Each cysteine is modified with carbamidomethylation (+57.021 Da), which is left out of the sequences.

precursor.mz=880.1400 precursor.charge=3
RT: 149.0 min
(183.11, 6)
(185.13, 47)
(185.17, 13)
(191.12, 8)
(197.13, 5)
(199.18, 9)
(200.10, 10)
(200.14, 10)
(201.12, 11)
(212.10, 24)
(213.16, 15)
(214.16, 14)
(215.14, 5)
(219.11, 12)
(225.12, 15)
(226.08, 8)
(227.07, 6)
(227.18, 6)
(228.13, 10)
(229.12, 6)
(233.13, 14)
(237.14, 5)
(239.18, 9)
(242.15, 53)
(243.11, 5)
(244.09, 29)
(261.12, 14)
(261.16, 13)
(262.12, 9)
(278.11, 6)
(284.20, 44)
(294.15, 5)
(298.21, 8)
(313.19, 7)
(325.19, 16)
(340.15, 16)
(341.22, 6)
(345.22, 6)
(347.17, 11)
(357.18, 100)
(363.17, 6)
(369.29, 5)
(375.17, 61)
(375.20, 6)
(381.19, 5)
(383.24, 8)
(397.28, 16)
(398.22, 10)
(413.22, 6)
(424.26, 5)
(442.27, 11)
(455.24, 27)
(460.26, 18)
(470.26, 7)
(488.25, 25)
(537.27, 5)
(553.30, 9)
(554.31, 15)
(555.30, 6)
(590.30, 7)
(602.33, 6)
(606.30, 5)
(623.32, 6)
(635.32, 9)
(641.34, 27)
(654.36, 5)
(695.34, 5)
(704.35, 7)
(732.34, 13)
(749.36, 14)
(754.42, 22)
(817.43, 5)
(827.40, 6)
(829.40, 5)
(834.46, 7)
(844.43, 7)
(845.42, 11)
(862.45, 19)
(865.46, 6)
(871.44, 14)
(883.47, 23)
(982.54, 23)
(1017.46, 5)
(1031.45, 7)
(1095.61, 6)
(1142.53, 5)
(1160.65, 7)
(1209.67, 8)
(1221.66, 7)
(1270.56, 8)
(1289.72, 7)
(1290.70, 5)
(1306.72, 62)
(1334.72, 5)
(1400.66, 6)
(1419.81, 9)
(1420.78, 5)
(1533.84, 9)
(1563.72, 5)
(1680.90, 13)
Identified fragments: 214.16 = a2, 225.12 = b2-NH3, 242.15 = b2, 261.16 = y2, 325.19 = int NLP, 340.15 = b3-NH3, 357.18 = b3, 375.17 = int PYN, 375.20 = int NIF, 381.19 = y3-NH3, 398.22 = y3, 424.26 = int PNIV, 442.27 = a4, 455.24 = y4, 470.26 = b4, 488.25 = int IPYN, 537.27 = y5-NH3, 553.30 = int PNIVE, 554.31 = y5, 635.32 = int PYNIF, 641.34 = y6, 749.36 = int PYNIFN, 754.42 = y7, 827.40 = b7-NH3, 844.43 = b7, 865.46 = y8-H2O, 883.47 = y8, 982.54 = y9, 1095.61 = y10, 1209.67 = y11, 1306.72 = y12, 1419.81 = y13, 1533.84 = y14, 1680.90 = y15
Proposed sequence: LQDIPYNIFNLPNIVELSVGHNK isolated at M+1 (0.85)
Elemental formula: C121H189N31O35
Calculated monoisotopic mass: 2636.3962 Da
Matched intensity: 50%
Species: Homo sapiens
Residues whose order the peaks leave open: L1-Q2, P5-N7, N22-K23

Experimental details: Taxon: Homo sapiens. The sample: material: lymph node metastasis tissue; clinical group: metastatic melanoma; extract: unfractionated tryptic digest of tissue lysate; method: nano-LC C18, Q Exactive top10 DDA. Digestion enzyme: trypsin. Method used for fragmentation: HCD.